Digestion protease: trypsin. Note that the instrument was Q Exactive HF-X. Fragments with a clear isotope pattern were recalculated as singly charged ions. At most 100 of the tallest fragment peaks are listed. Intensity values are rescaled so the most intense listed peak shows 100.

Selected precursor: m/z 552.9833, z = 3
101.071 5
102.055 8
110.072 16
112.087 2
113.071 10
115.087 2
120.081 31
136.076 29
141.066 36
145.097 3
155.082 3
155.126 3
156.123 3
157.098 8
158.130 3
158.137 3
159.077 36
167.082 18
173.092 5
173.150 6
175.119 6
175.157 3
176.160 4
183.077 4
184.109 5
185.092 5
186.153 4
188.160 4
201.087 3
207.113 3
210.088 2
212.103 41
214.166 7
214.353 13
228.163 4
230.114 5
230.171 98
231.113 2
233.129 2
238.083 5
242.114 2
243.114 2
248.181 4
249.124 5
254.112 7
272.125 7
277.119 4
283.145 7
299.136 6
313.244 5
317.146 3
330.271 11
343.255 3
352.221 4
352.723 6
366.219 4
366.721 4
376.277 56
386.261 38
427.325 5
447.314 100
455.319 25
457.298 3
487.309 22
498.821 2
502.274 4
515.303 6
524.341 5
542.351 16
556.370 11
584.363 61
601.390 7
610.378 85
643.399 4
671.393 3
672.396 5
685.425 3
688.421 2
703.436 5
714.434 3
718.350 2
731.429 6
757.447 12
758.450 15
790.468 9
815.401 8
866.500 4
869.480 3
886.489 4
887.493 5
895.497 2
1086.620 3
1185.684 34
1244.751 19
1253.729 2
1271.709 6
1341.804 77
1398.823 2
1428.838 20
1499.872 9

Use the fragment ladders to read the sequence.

Precursor m/z 552.9833, charge 3+, neutral mass 1655.928 Da.

We read the y series from the C-terminus, starting from water plus a proton (19.018):
y1 376.277: +357.259 = K(+229.16)
y2 447.314: +71.037 = A
y3 610.378: +163.064 = Y
y4 757.447: +147.069 = F
y5 886.489: +129.042 = E
The last y ion falls 770.45 short of MH+, which corresponds to an open gap

b series (read from the N-terminus; start 1.007, a proton):
b2 159.077: +158.070 = perhaps A + S, or G + T (order unknown)
b3 230.114: +71.037 = A
b4 317.146: +87.032 = S

Joining the ladders at b 317.146 and y 886.489: 454.31 = perhaps K(+229.16) + P (order unknown)

So far the sequence reads [158.070 Da]AS[454.31 Da]EFYAK(tmt), with masses in place of the unread parts.

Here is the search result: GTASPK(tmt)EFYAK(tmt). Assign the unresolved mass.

158.070 = GT (calculated 158.069)
454.31 = PK(tmt) (calculated 454.311)
Total: 1655.929 Da calculated, 1655.928 Da from the precursor.

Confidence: very strong
Annotation:
y1 376.277
y2 447.314
y3 610.378
y4 757.447
y5 886.489
b2 159.077
b3 230.114
b4 317.146
b2-H2O 141.066
b3-H2O 212.103
b4-H2O 299.136
SPK(tmt)-H2O internal 524.341
SPK(tmt) internal 542.351
PK(tmt)E internal 584.363
SPK(tmt)E internal 671.393
PK(tmt)EF internal 731.429
E immonium 102.055
F immonium 120.081
Y immonium 136.076
tag ion 230.171